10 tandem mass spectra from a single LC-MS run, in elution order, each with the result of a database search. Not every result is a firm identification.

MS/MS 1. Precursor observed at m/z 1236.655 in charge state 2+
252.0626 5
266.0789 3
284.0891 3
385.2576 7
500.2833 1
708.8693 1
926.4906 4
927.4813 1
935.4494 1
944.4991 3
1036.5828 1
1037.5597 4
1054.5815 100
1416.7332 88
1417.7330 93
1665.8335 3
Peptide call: unassigned
Neutral mass: 2471.295 Da

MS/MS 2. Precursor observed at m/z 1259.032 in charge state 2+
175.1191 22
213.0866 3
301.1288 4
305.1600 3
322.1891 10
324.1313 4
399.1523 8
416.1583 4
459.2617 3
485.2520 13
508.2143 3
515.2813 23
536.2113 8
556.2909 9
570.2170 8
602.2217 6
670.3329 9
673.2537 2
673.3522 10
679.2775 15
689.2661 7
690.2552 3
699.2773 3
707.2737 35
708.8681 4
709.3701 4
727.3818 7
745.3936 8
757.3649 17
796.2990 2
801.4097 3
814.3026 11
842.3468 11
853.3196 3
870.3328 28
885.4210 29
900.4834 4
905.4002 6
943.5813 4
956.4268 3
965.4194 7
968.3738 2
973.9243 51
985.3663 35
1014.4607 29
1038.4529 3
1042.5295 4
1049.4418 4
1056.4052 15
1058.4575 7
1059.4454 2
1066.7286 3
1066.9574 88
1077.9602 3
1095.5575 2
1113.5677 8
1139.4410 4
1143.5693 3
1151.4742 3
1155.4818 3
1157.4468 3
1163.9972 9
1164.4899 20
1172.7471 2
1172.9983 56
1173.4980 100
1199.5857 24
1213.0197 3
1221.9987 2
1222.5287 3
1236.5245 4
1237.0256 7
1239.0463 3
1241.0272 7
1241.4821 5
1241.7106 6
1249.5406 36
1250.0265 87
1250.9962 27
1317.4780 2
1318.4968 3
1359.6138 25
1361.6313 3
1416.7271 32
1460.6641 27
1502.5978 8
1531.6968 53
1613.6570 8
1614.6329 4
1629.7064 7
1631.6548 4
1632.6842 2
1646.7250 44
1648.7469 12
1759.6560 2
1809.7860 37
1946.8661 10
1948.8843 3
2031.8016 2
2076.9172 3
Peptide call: GNPDGEHYDATC(+57.02)GKEQSNAYFR selected as M+1 (confidence 99%)
Mods: carbamidomethylation on C12 | Calculated monoisotopic mass: 2515.0459 Da | Share of listed intensity explained: 80% | Bond coverage: 18 of 21 | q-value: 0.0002 | Species: Nematostella vectensis | Neutral mass: 2516.049 Da (M+1 peak)
Fragment matches: {"y1": 175.1191, "internal PD": 213.0866, "internal HY": 301.1288, "y2-NH3": 305.1600, "y2": 322.1891, "internal GEH": 324.1313, "internal PDGE": 399.1523, "internal HYD": 416.1583, "y3": 485.2520, "internal PDGEH": 536.2113, "y4": 556.2909, "b6": 570.2170, "y5": 670.3329, "a7": 679.2775, "b7-H2O": 689.2661, "b7-NH3": 690.2552, "internal PDGEHY": 699.2773, "b7": 707.2737, "y6": 757.3649, "a8": 842.3468, "b8-NH3": 853.3196, "b8": 870.3328, "y7": 885.4210, "y15^2": 905.4002, "y16-NH3^2": 965.4194, "y16^2": 973.9243, "b9": 985.3663, "y8": 1014.4607, "y17^2": 1038.4529, "b10": 1056.4052, "y18-NH3^2": 1058.4575, "y18^2": 1066.9574, "b11-H2O": 1139.4410, "b11": 1157.4468, "y20-H2O^2": 1163.9972, "y20-NH3^2": 1164.4899, "y20^2": 1172.9983, "y20^2 isotope": 1173.4980, "y10": 1199.5857, "parent-H2O^2": 1249.5406, "parent-NH3^2": 1250.0265, "b12": 1317.4780, "y11": 1359.6138, "y12": 1460.6641, "b14": 1502.5978, "y13": 1531.6968, "b15-NH3": 1614.6329, "y14-NH3": 1629.7064, "b15": 1631.6548, "y14": 1646.7250, "y15": 1809.7860, "y16": 1946.8661, "b19": 2031.8016}

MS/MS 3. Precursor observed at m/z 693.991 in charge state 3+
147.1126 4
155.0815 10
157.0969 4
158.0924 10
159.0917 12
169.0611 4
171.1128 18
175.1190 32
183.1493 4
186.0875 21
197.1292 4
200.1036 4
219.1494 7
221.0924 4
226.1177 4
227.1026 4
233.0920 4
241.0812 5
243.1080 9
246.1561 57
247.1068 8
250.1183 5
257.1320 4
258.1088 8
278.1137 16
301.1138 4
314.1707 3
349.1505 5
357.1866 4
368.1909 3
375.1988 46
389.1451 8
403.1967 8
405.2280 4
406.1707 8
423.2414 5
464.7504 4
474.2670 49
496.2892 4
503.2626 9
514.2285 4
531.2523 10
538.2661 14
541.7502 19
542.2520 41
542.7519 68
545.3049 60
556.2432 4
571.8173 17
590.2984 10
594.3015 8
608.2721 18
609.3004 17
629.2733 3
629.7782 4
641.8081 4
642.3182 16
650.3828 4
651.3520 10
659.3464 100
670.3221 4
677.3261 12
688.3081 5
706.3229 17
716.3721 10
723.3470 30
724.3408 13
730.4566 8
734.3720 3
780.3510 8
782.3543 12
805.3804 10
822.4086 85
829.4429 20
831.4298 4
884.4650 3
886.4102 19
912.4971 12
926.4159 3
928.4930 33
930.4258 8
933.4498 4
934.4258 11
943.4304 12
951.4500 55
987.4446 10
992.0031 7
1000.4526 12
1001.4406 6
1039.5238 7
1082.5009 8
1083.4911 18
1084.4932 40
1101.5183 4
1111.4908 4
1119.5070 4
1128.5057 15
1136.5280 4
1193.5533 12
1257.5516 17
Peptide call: KFFDANYGGQEYNAVEAR selected as M+1 (confidence 99%)
Mods: none | Calculated monoisotopic mass: 2077.9494 Da | Share of listed intensity explained: 59% | Bond coverage: 15 of 17 | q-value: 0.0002 | Species: Nematostella vectensis | Neutral mass: 2078.951 Da (M+1 peak)
Fragment matches: {"y1-NH3": 158.0924, "internal AV": 171.1128, "y1": 175.1190, "internal AN": 186.0875, "internal YG": 221.0924, "internal GGQ": 243.1080, "y2": 246.1561, "internal NY-CO": 250.1183, "internal QE": 258.1088, "internal NY": 278.1137, "internal DAN": 301.1138, "internal ANY": 349.1505, "y3-H2O": 357.1866, "y3": 375.1988, "y7-NH3^2": 403.1967, "b3-H2O": 405.2280, "internal ANYG": 406.1707, "b3": 423.2414, "y4": 474.2670, "y9-H2O^2": 531.2523, "b4": 538.2661, "y5": 545.3049, "b10-NH3^2": 556.2432, "b5": 609.3004, "y6-NH3": 642.3182, "y6": 659.3464, "b6-NH3": 706.3229, "b6": 723.3470, "y7-NH3": 805.3804, "y7": 822.4086, "b7": 886.4102, "y8-H2O": 933.4498, "y8-NH3": 934.4258, "b8": 943.4304, "y8": 951.4500, "b9": 1000.4526, "b10-NH3": 1111.4908, "y10-NH3": 1119.5070, "b10": 1128.5057, "y10": 1136.5280, "y11": 1193.5533, "b11": 1257.5516}

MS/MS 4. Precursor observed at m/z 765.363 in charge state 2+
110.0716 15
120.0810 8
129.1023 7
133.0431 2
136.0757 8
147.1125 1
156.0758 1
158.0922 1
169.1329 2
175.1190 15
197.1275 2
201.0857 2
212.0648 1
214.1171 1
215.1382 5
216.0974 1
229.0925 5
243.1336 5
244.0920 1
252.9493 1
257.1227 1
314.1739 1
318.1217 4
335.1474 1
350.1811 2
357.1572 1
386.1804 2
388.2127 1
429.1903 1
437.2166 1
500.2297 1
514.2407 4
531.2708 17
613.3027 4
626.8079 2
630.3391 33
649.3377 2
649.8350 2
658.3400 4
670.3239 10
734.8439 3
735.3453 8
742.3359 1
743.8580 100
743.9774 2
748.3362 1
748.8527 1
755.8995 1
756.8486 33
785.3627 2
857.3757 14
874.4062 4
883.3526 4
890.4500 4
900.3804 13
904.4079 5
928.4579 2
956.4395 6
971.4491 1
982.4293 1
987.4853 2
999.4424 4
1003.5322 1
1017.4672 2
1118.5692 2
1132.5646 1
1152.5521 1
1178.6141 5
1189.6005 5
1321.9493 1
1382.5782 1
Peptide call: FSH(+57.02)NLEDVPVC(+57.02)R (confidence 40%); else (+57.02)-FSHNLEDVPVC(+57.02)R (confidence 30%); else something else (confidence 30%)
Same sequence; the site is what is uncertain.
Neutral mass: 1528.711 Da
Fragment matches (first sequence): {"H immonium": 110.0716, "F immonium": 120.0810, "C(cam) immonium": 133.0431, "y1-NH3": 158.0922, "internal VP-CO": 169.1329, "y1": 175.1190, "internal VP": 197.1275, "internal LE-CO": 215.1382, "internal LE": 243.1336, "y2-NH3": 318.1217, "y2": 335.1474, "internal PVC(+57.02)": 357.1572, "b3": 429.1903, "b8^2": 500.2297, "y4-NH3": 514.2407, "y4": 531.2708, "y5-NH3": 613.3027, "y5": 630.3391, "parent-NH3^2": 756.8486, "b6": 785.3627, "y7-NH3": 857.3757, "y7": 874.4062, "b7-NH3": 883.3526, "b7": 900.3804, "b8-NH3": 982.4293, "y8": 987.4853, "b8": 999.4424}

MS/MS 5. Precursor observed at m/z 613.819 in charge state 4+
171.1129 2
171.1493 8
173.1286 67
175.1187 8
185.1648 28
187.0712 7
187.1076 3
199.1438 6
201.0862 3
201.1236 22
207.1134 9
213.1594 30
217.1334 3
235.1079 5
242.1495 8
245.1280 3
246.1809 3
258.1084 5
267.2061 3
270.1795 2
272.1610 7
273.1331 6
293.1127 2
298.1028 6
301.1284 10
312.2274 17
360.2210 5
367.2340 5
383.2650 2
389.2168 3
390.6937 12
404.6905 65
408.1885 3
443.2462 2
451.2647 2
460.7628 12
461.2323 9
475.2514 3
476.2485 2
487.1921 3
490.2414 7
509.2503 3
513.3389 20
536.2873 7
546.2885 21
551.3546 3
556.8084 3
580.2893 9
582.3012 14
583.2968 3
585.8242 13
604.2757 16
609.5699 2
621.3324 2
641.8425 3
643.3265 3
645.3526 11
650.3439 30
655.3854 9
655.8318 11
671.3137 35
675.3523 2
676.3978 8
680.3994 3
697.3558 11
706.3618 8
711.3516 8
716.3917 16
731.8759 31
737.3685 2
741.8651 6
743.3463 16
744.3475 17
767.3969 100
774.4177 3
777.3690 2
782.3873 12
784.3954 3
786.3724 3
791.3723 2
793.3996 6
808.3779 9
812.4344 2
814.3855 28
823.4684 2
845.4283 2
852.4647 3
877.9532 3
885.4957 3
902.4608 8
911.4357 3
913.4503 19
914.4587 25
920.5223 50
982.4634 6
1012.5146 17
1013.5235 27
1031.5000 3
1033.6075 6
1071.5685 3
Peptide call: MERPSQLHLAFTC(+57.02)LSEYLKK selected as M+1 (confidence 60%); else something else (confidence 40%)
Neutral mass: 2451.247 Da (M+1 peak)
Fragment matches: {"b8^2": 490.2414, "y4": 551.3546, "b10^2": 582.3012, "b11^2": 655.8318, "y5": 680.3994, "b12-H2O^2": 697.3558, "b12^2": 706.3618, "b13-H2O^2": 777.3690, "b13^2": 786.3724}

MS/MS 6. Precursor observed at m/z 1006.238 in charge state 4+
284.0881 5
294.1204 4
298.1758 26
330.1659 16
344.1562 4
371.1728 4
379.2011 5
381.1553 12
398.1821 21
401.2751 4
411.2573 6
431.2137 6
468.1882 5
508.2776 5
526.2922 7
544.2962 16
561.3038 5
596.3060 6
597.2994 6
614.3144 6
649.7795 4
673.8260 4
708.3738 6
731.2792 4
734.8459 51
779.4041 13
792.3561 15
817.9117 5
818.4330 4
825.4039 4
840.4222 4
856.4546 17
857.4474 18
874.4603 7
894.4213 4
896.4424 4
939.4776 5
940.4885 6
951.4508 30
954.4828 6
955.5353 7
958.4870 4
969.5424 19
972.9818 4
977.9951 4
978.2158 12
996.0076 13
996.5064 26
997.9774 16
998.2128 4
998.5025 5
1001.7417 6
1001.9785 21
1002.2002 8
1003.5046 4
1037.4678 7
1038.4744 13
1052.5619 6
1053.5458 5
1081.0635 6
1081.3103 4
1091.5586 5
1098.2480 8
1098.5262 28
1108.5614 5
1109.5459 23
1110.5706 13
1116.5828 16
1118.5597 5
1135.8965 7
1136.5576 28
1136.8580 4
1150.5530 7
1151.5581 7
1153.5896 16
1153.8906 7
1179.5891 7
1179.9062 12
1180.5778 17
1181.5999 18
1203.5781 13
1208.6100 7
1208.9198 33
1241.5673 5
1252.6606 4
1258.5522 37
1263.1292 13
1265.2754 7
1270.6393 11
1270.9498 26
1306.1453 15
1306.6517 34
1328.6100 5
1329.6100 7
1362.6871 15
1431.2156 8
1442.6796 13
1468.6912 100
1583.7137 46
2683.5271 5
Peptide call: NPWSMDANLMHISYEAGILENPKTQAPEDIYLMTK selected as M+1 (confidence 85%); else NPWSMDAN(+0.98)LMHISYEAGILENPKTQAPEDIYLMTK (confidence 5%)
Either deamidation, or the instrument picked a heavier isotope.
Mods: none | Calculated monoisotopic mass: 4019.9107 Da | Share of listed intensity explained: 23% | Bond coverage: 16 of 34 | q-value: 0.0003 | Species: Nematostella vectensis | Neutral mass: 4020.923 Da (M+1 peak)
Fragment matches (first sequence): {"y3": 379.2011, "b3-NH3": 381.1553, "b3": 398.1821, "b4-NH3": 468.1882, "b6": 731.2792, "y14^2": 817.9117, "y16^2": 939.4776, "y25^3": 954.4828, "y17^2": 996.0076, "y17^2 isotope": 996.5064, "parent-NH3^4": 1001.7417, "y18^2": 1052.5619, "y19^2": 1081.0635, "y9-H2O": 1091.5586, "y9": 1109.5459, "y20^2": 1116.5828, "y30^3": 1135.8965, "y31^3": 1179.5891, "y10": 1180.5778, "y32^3": 1208.6100, "y23^2": 1306.1453, "y23^2 isotope": 1306.6517, "y24^2": 1362.6871, "y25^2": 1431.2156}

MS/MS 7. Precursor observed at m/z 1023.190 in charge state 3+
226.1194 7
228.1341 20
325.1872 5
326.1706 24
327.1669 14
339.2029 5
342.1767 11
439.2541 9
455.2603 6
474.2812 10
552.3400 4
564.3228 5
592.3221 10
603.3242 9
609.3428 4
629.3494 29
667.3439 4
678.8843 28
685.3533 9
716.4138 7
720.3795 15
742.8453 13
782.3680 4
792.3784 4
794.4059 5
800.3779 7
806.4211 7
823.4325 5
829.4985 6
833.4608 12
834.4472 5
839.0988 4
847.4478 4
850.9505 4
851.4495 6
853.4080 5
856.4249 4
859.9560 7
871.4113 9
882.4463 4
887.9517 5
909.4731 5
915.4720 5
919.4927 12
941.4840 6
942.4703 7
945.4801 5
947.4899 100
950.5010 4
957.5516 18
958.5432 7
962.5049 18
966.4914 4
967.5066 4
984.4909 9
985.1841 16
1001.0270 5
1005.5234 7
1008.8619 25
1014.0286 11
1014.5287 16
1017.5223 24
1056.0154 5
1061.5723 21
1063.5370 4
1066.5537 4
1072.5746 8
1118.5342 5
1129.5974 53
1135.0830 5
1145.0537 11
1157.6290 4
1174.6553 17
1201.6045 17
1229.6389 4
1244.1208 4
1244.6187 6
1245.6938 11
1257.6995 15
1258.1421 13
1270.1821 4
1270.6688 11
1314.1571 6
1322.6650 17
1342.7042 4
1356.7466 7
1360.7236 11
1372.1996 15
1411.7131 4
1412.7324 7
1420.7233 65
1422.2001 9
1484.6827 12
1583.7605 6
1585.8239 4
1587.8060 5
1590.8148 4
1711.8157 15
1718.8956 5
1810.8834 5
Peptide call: (+43.01)-ALPVEILNERDESSDVKGDQLIEWLR (confidence 80%); else something else (confidence 20%)
Neutral mass: 3066.548 Da
Fragment matches: {"b2": 228.1341, "b3": 325.1872, "internal PVE": 326.1706, "internal LPVE": 439.2541, "y3": 474.2812, "internal PVEIL": 552.3400, "y4": 603.3242, "y10^2": 629.3494, "y11^2": 678.8843, "y5": 716.4138, "y14^2": 823.4325, "y6": 829.4985, "y15^2": 887.9517, "y24^3": 947.4899, "y7": 957.5516, "y25^3": 985.1841, "b9-NH3": 1005.5234, "parent-NH3^3": 1017.5223, "b19^2": 1056.0154, "y8": 1072.5746, "y9": 1129.5974, "y19^2": 1145.0537, "y20^2": 1201.6045, "y10": 1257.6995, "y21^2": 1258.1421, "y22-NH3^2": 1314.1571, "y22^2": 1322.6650, "y11": 1356.7466, "y23^2": 1372.1996, "y24-H2O^2": 1411.7131, "y24^2": 1420.7233, "b15": 1711.8157, "b16": 1810.8834}

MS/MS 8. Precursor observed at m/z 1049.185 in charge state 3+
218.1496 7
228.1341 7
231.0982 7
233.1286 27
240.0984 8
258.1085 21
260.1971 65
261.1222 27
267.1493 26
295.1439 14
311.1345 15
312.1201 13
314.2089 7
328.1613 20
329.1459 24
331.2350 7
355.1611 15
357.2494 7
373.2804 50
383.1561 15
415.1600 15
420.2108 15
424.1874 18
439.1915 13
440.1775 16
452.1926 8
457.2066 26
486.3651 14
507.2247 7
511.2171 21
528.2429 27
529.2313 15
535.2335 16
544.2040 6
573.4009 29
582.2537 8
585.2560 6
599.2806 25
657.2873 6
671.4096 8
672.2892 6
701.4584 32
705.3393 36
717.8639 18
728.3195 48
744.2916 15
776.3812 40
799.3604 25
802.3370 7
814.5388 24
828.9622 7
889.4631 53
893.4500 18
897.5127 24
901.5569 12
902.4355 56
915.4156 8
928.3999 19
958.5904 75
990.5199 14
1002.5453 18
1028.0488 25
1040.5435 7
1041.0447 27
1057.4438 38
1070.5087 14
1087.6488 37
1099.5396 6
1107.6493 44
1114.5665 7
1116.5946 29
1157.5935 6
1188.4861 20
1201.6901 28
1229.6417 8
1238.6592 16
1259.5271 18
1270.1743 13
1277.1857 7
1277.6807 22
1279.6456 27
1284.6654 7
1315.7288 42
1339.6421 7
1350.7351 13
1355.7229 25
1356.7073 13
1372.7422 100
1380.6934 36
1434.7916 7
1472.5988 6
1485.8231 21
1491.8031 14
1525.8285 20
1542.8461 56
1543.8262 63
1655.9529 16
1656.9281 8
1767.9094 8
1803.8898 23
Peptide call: AQQEAAEAEEMATELGLGNNEGSLQSLILK selected as M+1 (confidence 99%)
Mods: none | Calculated monoisotopic mass: 3143.5292 Da | Share of listed intensity explained: 51% | Bond coverage: 25 of 29 | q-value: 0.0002 | Species: Nematostella vectensis | Neutral mass: 3144.533 Da (M+1 peak)
Fragment matches: {"internal GLG": 228.1341, "internal TE": 231.0982, "internal QE-H2O": 240.0984, "internal QE": 258.1085, "y2": 260.1971, "b3-NH3": 311.1345, "internal SLI": 314.2089, "b3": 328.1613, "internal QEA": 329.1459, "y3": 373.2804, "internal GNNE": 415.1600, "b4-H2O": 439.1915, "b4-NH3": 440.1775, "b4": 457.2066, "y4": 486.3651, "b5-NH3": 511.2171, "b5": 528.2429, "y5": 573.4009, "b6-NH3": 582.2537, "b6": 599.2806, "y6": 701.4584, "b7": 728.3195, "b8": 799.3604, "y7": 814.5388, "y8": 901.5569, "b9": 928.3999, "y9": 958.5904, "b10": 1057.4438, "y10": 1087.6488, "b11": 1188.4861, "y11": 1201.6901, "b12": 1259.5271, "y12": 1315.7288, "y13-NH3": 1355.7229, "y13": 1372.7422, "b14-NH3": 1472.5988, "y14": 1485.8231, "y15-NH3": 1525.8285, "y15": 1542.8461, "y16": 1655.9529}

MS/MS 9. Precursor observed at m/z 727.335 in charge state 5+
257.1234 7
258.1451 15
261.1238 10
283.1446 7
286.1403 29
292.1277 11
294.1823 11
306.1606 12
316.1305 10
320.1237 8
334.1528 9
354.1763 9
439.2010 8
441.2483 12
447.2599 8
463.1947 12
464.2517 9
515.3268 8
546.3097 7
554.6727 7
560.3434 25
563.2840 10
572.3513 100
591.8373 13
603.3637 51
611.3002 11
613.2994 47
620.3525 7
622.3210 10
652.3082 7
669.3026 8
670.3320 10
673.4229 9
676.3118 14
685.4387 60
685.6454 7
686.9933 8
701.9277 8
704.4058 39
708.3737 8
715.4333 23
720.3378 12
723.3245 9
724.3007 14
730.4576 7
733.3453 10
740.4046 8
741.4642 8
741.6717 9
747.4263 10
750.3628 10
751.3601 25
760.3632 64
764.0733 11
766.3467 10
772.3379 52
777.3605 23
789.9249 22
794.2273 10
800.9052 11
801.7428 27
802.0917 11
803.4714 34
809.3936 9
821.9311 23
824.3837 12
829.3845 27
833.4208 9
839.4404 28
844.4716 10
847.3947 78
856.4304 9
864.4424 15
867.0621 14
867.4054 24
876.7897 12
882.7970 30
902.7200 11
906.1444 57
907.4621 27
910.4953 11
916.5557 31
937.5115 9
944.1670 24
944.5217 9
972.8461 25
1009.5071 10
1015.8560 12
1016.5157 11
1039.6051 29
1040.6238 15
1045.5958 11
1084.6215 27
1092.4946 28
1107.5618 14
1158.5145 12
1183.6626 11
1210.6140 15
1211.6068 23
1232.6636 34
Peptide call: HNDLEDVGKDVYHHTFFEMLGNWSFGDFFK selected as M+1 (confidence 85%); else something else (confidence 15%)
Mods: none | Calculated monoisotopic mass: 3630.6303 Da | Share of listed intensity explained: 20% | Bond coverage: 10 of 29 | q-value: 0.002 | Species: Nematostella vectensis | Neutral mass: 3631.639 Da (M+1 peak)
Fragment matches: {"y2": 294.1823, "y3": 441.2483, "b4-NH3": 463.1947, "y5": 613.2994, "b17^3": 685.6454, "b6": 724.3007, "y6": 760.3632, "b19^3": 772.3379, "y7-H2O": 829.3845, "y7": 847.3947, "b22^3": 867.0621, "b18^2": 1092.4946}

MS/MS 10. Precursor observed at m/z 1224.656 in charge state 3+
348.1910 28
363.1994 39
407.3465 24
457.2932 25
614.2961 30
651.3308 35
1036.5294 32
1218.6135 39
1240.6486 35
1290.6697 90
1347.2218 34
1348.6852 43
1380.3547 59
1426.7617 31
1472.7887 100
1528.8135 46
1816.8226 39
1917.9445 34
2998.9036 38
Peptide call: HSFEIIHLLTGENPLQVLVNAIINSGPREDSTR selected as M+2 (confidence 60%); else something else (confidence 40%)
Neutral mass: 3670.946 Da (M+2 peak)
Fragment matches: {"y3": 363.1994, "b5": 614.2961, "y24^2": 1290.6697, "y25^2": 1347.2218, "y28^2": 1528.8135}

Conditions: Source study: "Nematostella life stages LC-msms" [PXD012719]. Sampled organism(s): Nematostella vectensis. The protease used was trypsin. Spectra from Q Exactive, fragmentation method HCD.